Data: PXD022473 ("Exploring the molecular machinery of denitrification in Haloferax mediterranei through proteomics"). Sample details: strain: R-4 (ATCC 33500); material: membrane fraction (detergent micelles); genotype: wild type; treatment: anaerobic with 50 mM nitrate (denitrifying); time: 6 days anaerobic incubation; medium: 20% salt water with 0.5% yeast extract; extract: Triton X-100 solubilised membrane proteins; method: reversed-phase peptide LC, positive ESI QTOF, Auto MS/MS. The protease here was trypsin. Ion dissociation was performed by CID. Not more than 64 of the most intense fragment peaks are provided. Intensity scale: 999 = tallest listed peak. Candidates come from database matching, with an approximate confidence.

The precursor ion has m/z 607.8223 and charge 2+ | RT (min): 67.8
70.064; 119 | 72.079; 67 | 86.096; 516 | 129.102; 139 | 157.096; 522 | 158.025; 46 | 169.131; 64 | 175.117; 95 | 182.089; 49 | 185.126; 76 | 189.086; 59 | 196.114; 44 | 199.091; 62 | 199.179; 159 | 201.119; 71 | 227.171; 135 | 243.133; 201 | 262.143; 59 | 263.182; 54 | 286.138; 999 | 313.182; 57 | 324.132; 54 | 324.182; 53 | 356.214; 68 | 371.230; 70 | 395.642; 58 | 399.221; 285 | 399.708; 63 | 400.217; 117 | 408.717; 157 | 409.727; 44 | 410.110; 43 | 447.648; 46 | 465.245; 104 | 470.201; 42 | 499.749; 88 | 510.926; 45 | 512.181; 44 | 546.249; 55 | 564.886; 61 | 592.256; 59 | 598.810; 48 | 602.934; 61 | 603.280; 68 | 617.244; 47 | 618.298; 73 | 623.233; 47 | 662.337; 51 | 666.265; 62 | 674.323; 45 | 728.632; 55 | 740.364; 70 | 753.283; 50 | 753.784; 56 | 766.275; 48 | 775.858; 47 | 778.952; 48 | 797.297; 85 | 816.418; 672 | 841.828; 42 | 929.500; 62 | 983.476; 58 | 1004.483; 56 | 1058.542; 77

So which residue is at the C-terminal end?
R, that is, arginine.

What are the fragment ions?
Imm-P	70.064
Imm-V	72.079
Imm-L/I	86.096
a(1)	129.102
b(1)	157.096
y(1)	175.117
EL internal	243.133
b(2)	286.138
a(3)	371.230
b(3)	399.221
y(8)-H2O²⁺	399.708
y(8)²⁺	408.717
prec-H2O²⁺	598.810
y(6)	662.337
y(8)	816.418
y(9)	929.500
y(10)	1058.542

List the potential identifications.
(carb)-LELPGTGETVR
How sure: fairly high, 85%
Other possibilities: something unlisted (very low, 15%)

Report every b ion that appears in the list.
b1, b2 and b3.

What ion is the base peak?
The ion at m/z 286.138 is b(2), corresponding to the first 2 residues (LE), charge 1+.

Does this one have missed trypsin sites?
The peptide contains none.

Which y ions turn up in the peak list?
y1, y6, y8, y9 and y10.